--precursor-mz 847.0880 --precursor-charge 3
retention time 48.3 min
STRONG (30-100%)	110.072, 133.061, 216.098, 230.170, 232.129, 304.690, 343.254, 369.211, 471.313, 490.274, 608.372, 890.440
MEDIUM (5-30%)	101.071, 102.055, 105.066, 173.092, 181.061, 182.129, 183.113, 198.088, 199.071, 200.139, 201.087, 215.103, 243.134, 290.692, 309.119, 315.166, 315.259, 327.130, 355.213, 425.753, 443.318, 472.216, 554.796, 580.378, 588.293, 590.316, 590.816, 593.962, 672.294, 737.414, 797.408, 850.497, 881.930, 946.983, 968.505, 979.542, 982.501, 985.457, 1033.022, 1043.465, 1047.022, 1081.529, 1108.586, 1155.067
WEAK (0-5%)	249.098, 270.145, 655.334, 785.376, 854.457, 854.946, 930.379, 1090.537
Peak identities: y1 = 133.061; y2 = 232.129; b1 = 343.254; b2 = 471.313; b3 = 608.372; b3^2 = 304.690; b4 = 737.414; b4^2 = 369.211; b5 = 850.497; b5^2 = 425.753; b6 = 979.542; b6^2 = 490.274; b7 = 1108.586; b7^2 = 554.796; b8^2 = 590.316; b11^2 = 797.408; b13^2 = 890.440; b14^2 = 946.983; b15^2 = 982.501; b16^2 = 1047.022; b17^2 = 1090.537; y2-17 = 215.103; b13-17^2 = 881.930; b17-18^2 = 1081.529; a1 = 315.259; a2 = 443.318; a3 = 580.378; internal-EA-28 = 173.092; internal-SQ-18 = 198.088; internal-EA = 201.087; internal-SQ = 216.098; internal-EL = 243.134; internal-SQV = 315.166; internal-ERAD = 472.216; imm. Q = 101.071; imm. E = 102.055; imm. H = 110.072; cleaved tag = 230.170; b8^2+i = 590.816
Candidate: (tmt)-IQHELEEAEERADIAESQVN [tentative] or (tmt)-LQHELEEAEERADIAESQVN [tentative]
The I/L forms fit the peaks equally well.
Precursor neutral mass: 2538.242 Da

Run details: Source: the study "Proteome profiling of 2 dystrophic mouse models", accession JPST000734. Taxonomy: Mus musculus. Sample conditions: strain: C57BL/6 background; material: tibialis anterior muscle; health: mixed: healthy and Duchenne muscular dystrophy models; time: 80 weeks of age; multiplexed genotypes: wild type, mdx, mdx52 (3 mice each); fraction: IEF fraction 20. Proteolysis was carried out with trypsin. Acquired on Q Exactive with HCD.